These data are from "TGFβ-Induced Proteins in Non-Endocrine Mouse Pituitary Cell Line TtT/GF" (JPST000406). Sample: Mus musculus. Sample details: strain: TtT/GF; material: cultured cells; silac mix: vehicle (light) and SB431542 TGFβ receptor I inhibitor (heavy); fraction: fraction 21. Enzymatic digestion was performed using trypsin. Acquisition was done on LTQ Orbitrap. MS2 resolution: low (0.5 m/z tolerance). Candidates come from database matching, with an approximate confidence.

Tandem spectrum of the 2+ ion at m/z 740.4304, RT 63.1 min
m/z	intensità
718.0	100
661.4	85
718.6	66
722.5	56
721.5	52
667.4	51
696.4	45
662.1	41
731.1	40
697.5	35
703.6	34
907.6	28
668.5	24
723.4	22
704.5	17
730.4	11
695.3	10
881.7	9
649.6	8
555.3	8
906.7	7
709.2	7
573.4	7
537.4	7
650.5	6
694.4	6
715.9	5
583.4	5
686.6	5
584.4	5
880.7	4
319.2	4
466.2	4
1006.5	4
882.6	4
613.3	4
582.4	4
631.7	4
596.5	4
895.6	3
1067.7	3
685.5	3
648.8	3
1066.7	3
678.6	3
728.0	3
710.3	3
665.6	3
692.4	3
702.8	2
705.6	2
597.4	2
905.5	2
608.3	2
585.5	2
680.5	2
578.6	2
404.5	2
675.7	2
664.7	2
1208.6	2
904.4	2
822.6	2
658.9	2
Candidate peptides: no reliable match
Observed mass: 1478.846 Da